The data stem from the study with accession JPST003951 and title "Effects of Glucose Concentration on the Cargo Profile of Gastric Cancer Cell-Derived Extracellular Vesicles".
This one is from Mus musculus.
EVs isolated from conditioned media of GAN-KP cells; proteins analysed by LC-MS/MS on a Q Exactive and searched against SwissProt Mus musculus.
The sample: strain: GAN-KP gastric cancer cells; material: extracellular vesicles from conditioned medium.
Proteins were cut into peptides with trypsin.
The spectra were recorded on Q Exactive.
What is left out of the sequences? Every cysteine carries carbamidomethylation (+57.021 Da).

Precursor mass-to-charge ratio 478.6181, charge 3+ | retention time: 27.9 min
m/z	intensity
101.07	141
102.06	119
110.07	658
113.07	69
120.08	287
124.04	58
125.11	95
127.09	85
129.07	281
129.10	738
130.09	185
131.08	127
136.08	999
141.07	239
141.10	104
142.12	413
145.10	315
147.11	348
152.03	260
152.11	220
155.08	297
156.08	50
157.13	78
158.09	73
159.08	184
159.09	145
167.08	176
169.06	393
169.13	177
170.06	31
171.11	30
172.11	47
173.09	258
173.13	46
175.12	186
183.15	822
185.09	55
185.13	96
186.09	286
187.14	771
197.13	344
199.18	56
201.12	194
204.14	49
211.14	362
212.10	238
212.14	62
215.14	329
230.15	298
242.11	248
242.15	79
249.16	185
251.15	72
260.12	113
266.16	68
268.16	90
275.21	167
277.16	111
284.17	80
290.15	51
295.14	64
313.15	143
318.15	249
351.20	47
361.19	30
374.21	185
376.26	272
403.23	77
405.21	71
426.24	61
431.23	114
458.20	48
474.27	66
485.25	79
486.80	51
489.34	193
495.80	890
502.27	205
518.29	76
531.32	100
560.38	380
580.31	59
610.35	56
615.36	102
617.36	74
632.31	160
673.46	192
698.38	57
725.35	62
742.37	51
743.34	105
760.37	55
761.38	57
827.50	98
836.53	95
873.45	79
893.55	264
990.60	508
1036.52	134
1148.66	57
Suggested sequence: LTASAPGYLAITKK
Chance of being right: 0.99
Competing matches: none
PTMs: none; Elemental formula: C66H112N16O19; Bond coverage: 12 of 13; Protein match: Carboxypeptidase E (Cpe, Q00493); Position in protein: 421-434; Observed mass: 1432.832 Da; Order taken from the database: L1-T2
Labelled peaks: [(129.10, "y1-H2O"), (130.09, "y1-NH3"), (136.08, "Y immonium"), (147.11, "y1"), (187.14, "a2"), (197.13, "b2-H2O"), (215.14, "b2"), (242.11, "int TAS-H2O"), (260.12, "int TAS"), (268.16, "b3-H2O"), (275.21, "y2"), (313.15, "int SAPG"), (318.15, "int PGY"), (376.26, "y3"), (405.21, "int GYLA"), (426.24, "b5-H2O"), (431.23, "int PGYL"), (486.80, "y9-H2O 2+"), (489.34, "y4"), (495.80, "y9 2+"), (502.27, "int PGYLA"), (531.32, "y10 2+"), (560.38, "y5"), (580.31, "b7-H2O"), (610.35, "y12 2+"), (673.46, "y6"), (761.38, "b8"), (836.53, "y7"), (893.55, "y8"), (990.60, "y9"), (1148.66, "y11")]